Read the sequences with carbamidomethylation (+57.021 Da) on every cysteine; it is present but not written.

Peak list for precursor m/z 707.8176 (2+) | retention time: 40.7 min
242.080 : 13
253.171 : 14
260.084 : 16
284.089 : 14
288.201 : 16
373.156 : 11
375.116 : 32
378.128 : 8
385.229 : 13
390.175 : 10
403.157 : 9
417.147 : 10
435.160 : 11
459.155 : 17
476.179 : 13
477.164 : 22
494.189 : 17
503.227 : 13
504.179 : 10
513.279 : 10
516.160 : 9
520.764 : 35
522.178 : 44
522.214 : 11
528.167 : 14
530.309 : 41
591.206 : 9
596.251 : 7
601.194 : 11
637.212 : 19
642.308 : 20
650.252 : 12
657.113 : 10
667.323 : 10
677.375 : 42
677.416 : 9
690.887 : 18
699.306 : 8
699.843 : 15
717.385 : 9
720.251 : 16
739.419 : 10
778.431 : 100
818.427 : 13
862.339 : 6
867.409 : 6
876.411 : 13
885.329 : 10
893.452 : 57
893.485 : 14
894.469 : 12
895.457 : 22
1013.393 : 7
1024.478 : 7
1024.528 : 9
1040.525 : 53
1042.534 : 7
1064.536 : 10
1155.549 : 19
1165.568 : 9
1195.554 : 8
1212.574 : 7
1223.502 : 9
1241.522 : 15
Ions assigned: b3-H2O 242.080 | b3 260.084 | y2 288.201 | b4 375.116 | a5 494.189 | b5-H2O 504.179 | y4-NH3 513.279 | y8++ 520.764 | b5 522.178 | y4 530.309 | b6 637.212 | y5 677.375 | p-NH3++ 699.306 | b7-H2O 720.251 | y6 778.431 | b8 885.329 | y7 893.452 | b9 1013.393 | y8 1040.525 | y9 1155.549 | y10-NH3 1195.554 | y10 1212.574 | b11-NH3 1223.502
Top candidate: N(+0.98)SGDFDTFQNLR
Assignment confidence: 0.99
Close rivals: none
Modifications: deamidation on N1 | Molecular formula: C60H87N17O23 | Monoisotopic mass: 1413.6161 Da | Mass error: +3.2 ppm | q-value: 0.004 | Observed mass: 1413.621 Da

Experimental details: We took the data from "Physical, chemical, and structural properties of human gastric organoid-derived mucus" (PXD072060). Organisms in this study: Homo sapiens and Sus scrofa domesticus. Digestion enzyme: trypsin. The measurements were made on Bruker Daltonics timsTOF series.